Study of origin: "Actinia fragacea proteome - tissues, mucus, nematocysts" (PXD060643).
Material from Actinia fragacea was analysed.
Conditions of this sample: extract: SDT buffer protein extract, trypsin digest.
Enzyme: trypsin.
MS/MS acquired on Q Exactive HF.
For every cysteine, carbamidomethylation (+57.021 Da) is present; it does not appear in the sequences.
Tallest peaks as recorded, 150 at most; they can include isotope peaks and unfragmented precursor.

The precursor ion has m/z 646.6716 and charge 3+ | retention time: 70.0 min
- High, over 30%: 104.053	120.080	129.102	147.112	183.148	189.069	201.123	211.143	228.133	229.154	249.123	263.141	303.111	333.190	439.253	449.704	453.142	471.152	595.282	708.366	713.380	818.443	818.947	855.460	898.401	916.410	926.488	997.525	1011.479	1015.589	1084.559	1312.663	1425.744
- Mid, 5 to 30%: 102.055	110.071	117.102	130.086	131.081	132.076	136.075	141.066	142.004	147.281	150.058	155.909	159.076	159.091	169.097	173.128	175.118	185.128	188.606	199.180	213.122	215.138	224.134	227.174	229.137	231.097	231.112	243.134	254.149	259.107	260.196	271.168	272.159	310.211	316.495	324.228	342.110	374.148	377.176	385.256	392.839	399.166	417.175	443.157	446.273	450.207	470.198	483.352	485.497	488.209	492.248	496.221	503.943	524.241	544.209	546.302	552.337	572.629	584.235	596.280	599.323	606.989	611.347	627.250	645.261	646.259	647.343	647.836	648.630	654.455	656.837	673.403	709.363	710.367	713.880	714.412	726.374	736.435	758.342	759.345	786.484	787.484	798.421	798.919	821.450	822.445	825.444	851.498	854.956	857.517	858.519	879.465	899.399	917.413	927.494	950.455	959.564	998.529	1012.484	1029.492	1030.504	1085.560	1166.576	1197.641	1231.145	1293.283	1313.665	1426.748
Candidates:
1) MGNPLLDISATVDHDVLK: 0.99
Elemental formula: C84H140N22O28S
Intensity explained: 34%
Protein: Adenosine kinase (LOC116298541, A0A6P8IBL1)
Location: 20-37
Order taken from the database: M1-G2, P4-L5, H14-V16
Peak annotations:
m/z 104.053: M immonium
m/z 1084.559: y10
m/z 147.112: y1
m/z 708.366: y6-H2O
m/z 303.111: b3
m/z 818.947: y15^2 13C
m/z 439.253: PLLD internal
m/z 129.102: y1-H2O
m/z 1312.663: y12
m/z 926.488: y8
m/z 189.069: b2
m/z 818.443: y15^2
m/z 997.525: y9
m/z 713.380: y13^2
m/z 1425.744: y13
m/z 611.347: y5
m/z 709.363: y6-H2O 13C
m/z 260.196: y2
m/z 130.086: y1-NH3
m/z 110.071: H immonium
m/z 1085.560: y10 13C
m/z 726.374: y6
m/z 825.444: y7
m/z 998.529: y9 13C
m/z 656.837: y12^2
m/z 927.494: y8 13C
m/z 1313.665: y12 13C
m/z 1197.641: y11
m/z 324.228: PLL internal
m/z 599.323: y11^2
m/z 713.880: y13^2 13C
m/z 1426.748: y13 13C
m/z 272.159: ISA internal
m/z 254.149: ISA-H2O internal
m/z 710.367: y6-H2O 13C2
m/z 552.337: PLLDI internal
m/z 496.221: b5-NH3